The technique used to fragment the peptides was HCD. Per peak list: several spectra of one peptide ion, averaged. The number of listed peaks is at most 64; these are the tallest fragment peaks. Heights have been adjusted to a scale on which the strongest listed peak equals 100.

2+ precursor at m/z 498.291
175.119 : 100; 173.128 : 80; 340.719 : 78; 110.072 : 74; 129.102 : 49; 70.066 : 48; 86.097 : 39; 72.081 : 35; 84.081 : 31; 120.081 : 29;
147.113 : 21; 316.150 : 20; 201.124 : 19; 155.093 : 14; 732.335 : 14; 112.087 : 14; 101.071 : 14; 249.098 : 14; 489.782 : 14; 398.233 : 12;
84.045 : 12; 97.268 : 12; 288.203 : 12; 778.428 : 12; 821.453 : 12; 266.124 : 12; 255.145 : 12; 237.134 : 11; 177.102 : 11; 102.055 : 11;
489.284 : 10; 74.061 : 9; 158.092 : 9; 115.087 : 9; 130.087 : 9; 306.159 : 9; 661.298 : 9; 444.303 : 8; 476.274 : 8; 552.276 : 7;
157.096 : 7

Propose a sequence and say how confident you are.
{"TVDVHIRR": 0.98}

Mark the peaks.
mz,ion
175.119,y1
173.128,a2
340.719,y5²⁺
110.072,H immonium
86.097,L/I immonium
72.081,V immonium
316.150,b3
201.124,b2
112.087,R-NH3 immonium
489.782,precursor-NH3²⁺
398.233,y6²⁺
778.428,y6-NH3
821.453,b7
237.134,int. VH
489.284,precursor-H2O²⁺
74.061,a1
158.092,y1-NH3
444.303,y3
552.276,b5

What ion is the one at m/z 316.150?
Peak at m/z 316.150, assigned b3: the first 3 residues (TVD), charge 1+.

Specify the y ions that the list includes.
y1, y3, y5 and y6.